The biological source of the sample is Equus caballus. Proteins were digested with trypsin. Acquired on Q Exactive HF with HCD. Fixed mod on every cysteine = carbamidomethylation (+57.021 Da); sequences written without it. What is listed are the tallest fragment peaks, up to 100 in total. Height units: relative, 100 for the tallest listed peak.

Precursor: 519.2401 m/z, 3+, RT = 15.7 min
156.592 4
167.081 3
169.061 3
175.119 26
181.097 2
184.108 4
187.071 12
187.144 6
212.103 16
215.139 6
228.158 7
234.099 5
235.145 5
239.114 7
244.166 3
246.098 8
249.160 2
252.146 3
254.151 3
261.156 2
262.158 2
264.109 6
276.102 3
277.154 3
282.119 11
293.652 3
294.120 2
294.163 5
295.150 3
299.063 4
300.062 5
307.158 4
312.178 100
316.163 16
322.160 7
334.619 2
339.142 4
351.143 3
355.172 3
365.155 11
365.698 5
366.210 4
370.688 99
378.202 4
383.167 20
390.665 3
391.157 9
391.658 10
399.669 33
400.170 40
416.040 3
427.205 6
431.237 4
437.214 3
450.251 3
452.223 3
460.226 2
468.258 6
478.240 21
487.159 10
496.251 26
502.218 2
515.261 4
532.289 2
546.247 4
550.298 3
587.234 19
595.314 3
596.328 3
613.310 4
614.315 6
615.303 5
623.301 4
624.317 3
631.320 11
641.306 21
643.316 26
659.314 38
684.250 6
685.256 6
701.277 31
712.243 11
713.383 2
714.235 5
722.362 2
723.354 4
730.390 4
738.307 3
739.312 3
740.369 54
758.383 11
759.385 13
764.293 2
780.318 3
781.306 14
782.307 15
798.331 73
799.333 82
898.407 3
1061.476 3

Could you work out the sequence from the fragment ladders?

Neutral precursor mass: 1554.698 Da, from m/z 519.2401 at charge 3+.

y series, read from the C-terminus, beginning at water plus a proton (19.018):
y1 175.119: +156.101 = R
y2 312.178: +137.059 = H
y3 427.205: +115.027 = D
y4 587.234: +160.029 = C(+57.02)
y5 701.277: +114.043 = N
y6 798.331: +97.054 = P
Remaining mass between the last y ion and MH+: 757.37 = unidentified residues

With a proton (1.007) as the starting point, the b ladder from the N-terminus reads:
b? 282.119: +281.112 = unidentified residues
b? 383.167: +101.048 = T
b? 496.251: +113.084 = L/I
b? 659.314: +163.063 = Y
b? 758.383: +99.069 = V

Combined: <281.112>TLYVPNCDHR. These steps give only the mass of each gap. Each L may be isoleucine.

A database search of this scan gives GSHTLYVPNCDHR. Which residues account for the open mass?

281.112 Da is GSH, whose residues add up to 281.112.
Total: 1554.700 Da calculated, 1554.698 Da from the precursor.

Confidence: 0.99
Fragment matches:
- 175.119: y1
- 312.178: y2
- 156.592: y2(2+)
- 427.205: y3
- 587.234: y4
- 294.120: y4(2+)
- 701.277: y5
- 351.143: y5(2+)
- 798.331: y6
- 399.669: y6(2+)
- 282.119: b3
- 383.167: b4
- 496.251: b5
- 659.314: b6
- 758.383: b7
- 295.150: y2-17
- 684.250: y5-17
- 780.318: y6-18
- 781.306: y6-17
- 390.665: y6-18(2+)
- 391.157: y6-17(2+)
- 264.109: b3-18
- 365.155: b4-18
- 478.240: b5-18
- 641.306: b6-18
- 740.369: b7-18
- 370.688: b7-18(2+)
- 355.172: a4
- 468.258: a5
- 631.320: a6
- 730.390: a7
- 184.108: internal-PN-28
- 187.144: internal-TL-28
- 212.103: internal-PN
- 215.139: internal-TL
- 239.114: internal-HT
- 249.160: internal-LY-28
- 277.154: internal-LY
- 378.202: internal-TLY
- 487.159: internal-PNCD
- 515.261: internal-HTLY